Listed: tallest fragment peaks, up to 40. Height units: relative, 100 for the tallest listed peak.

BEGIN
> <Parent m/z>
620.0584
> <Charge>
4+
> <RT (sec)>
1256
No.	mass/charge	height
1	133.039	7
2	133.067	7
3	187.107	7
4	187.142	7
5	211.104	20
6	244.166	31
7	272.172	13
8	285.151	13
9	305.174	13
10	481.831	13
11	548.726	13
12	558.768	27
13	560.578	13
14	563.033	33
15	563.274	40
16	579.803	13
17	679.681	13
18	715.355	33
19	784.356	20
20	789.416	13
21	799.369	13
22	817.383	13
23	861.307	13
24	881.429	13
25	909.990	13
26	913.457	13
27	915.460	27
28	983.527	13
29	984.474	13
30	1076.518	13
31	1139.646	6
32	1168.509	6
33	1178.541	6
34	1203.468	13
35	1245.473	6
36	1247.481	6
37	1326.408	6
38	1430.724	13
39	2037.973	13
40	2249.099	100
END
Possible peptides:
1) [Acetyl]-SVPDKFQGFGVDDKENWNKPK 0.90
Modifications: acetylation on the N-terminus
Elemental formula: C112H165N29O35
Monoisotopic mass: 2476.2023 Da
Error: +0.9 ppm
Share of listed intensity explained: 46%
Bonds covered: 9 of 20
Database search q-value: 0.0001
Observed mass: 2476.204 Da
Residues the ladder does not order: S1-V2, Q7-F9, G10-D12, D13-K14, E15-K19, P20-K21
Peak labels:
244.166 → y2
915.460 → y7
579.803 → y9²⁺
715.355 → y12²⁺
881.429 → y15²⁺
679.681 → y17³⁺
1076.518 → y18²⁺
2249.099 → y19
563.033 → y19⁴⁺
285.151 → b5²⁺
211.104 → b2-H2O

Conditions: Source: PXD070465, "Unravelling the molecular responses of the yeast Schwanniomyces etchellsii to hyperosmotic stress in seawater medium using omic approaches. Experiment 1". Sample details: organism: Schwanniomyces etchellsii; strain: CECT 11406; material: yeast cells. Proteins were digested with trypsin. Spectrometer: TripleTOF 6600+.